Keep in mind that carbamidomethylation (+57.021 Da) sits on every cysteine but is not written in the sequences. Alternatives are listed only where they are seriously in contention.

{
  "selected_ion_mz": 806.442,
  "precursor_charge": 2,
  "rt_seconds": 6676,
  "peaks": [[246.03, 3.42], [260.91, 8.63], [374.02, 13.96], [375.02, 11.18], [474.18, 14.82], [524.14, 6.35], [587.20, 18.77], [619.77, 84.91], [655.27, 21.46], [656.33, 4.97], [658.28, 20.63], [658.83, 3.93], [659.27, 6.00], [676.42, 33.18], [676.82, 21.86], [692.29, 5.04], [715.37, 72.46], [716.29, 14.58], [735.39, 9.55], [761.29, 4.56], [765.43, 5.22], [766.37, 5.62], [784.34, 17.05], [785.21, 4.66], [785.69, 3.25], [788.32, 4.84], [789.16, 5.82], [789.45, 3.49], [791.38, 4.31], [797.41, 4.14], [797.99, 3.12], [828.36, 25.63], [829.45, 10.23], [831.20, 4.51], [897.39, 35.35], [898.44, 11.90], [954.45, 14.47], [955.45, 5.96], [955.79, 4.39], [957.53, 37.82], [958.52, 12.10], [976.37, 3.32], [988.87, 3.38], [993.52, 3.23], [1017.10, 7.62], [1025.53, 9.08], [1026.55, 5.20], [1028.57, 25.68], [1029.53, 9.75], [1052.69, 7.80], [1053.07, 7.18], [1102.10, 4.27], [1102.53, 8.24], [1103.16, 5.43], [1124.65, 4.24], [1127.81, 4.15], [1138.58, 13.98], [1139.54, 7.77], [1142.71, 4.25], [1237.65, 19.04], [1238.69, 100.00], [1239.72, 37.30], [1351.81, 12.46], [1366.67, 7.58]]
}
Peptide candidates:
#1 MELPLAELGALVEAR (99%)
Mods: none
Theoretical neutral mass: 1610.8702 Da
Intensity explained: 82%
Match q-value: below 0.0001
Observed mass: 1610.869 Da
Order not fixed by the main ion series: M1-E2, P4-L5, A14-R15
Ion assignments: y2 +AR = 246.03; y4 +VE = 474.18; y5 +L = 587.20; y6 +A = 658.28; y7 +G = 715.37; y8 +L = 828.36; y9 +E = 957.53; y10 +A = 1028.57; y12 +PL = 1238.69; y12²⁺ = 619.77; y13 +L = 1351.81; y13²⁺ = 676.42; b2 +ME = 260.91; b3 +L = 374.02; b6 +PLA = 655.27; b7 +E = 784.34; b8 +L = 897.39; b9 +G = 954.45; b10 +A = 1025.53; b11 +L = 1138.58; b12 +V = 1237.65; b13 +E = 1366.67; y11-NH3 = 1124.65; b7-H2O = 766.37; prec-H2O²⁺ = 797.41; b6 iso1 = 656.33; y7 iso1 = 716.29; b7 iso1 = 785.21; y8 iso1 = 829.45; b8 iso1 = 898.44; b9 iso1 = 955.45; y9 iso1 = 958.52; b10 iso1 = 1026.55; y10 iso1 = 1029.53; b11 iso1 = 1139.54; y12 iso1 = 1239.72

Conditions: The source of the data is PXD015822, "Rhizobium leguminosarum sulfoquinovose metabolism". The biological material was derived from Rhizobium cf. leguminosarum. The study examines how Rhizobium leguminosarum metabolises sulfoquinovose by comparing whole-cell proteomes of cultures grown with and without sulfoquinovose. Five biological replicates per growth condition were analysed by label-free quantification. The digestion used trypsin. Fragmentation was carried out by CID, with LTQ Orbitrap Elite as the instrument. The fragment scans are low resolution (about ±0.5 m/z).